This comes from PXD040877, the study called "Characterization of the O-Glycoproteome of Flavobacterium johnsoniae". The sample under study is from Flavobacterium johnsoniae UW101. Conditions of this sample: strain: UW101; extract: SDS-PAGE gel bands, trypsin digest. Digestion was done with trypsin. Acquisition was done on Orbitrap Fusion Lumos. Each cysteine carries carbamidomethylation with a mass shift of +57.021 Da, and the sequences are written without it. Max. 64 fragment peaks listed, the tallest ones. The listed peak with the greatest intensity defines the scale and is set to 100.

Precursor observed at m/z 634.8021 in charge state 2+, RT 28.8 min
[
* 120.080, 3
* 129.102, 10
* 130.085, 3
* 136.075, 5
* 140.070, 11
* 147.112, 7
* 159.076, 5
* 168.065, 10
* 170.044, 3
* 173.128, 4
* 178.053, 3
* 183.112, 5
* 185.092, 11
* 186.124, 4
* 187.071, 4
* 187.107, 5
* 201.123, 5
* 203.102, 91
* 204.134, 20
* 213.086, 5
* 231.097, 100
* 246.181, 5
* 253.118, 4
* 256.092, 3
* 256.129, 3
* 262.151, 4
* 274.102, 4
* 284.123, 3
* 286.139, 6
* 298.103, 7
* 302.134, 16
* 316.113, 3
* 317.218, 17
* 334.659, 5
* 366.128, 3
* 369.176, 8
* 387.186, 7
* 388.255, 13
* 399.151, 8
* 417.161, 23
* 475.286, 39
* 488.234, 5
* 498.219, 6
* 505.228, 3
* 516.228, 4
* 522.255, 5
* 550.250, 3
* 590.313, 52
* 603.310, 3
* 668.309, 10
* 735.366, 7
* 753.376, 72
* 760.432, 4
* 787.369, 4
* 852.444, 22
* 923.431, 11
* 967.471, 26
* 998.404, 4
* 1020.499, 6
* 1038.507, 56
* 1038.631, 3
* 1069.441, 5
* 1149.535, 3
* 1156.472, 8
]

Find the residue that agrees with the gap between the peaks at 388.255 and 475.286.
Delta = 87.031; match: serine (S) (residue mass 87.032).

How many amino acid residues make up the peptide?
12 amino acid residues.

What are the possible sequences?
TEADVYN(+0.98)SALGK (99%)

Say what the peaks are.
y1 (147.112); y2 (204.134); y3 (317.218); y4 (388.255); y5 (475.286); y6 (590.313); y7 (753.376); y8 (852.444); y9 (967.471); y10 (1038.507); b2 (231.097); b3 (302.134); b4 (417.161); b5 (516.228); y1-18 (129.102); y1-17 (130.085); y2-18 (186.124); y2-17 (187.107); y7-18 (735.366); y10-18 (1020.499); y11-18 (1149.535); b2-18 (213.086); b3-18 (284.123); b4-18 (399.151); b5-18 (498.219); a2 (203.102); a5 (488.234); int SA (159.076); int AD (187.071); int N(+0.98)SA-18 (256.092); int N(+0.98)SA (274.102); int ADV (286.139); int EAD-18 (298.103); int EAD (316.113); int YN(+0.98)S (366.128); int N(+0.98)SAL (387.186); imm(Y) (136.075)

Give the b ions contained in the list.
b2, b3, b4 and b5.

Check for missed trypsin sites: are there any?
No missed cleavages.

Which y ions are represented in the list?
y1, y2, y3, y4, y5, y6, y7, y8, y9 and y10.

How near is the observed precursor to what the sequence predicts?
Calculated m/z 634.8039 implies an error of -2.8 ppm.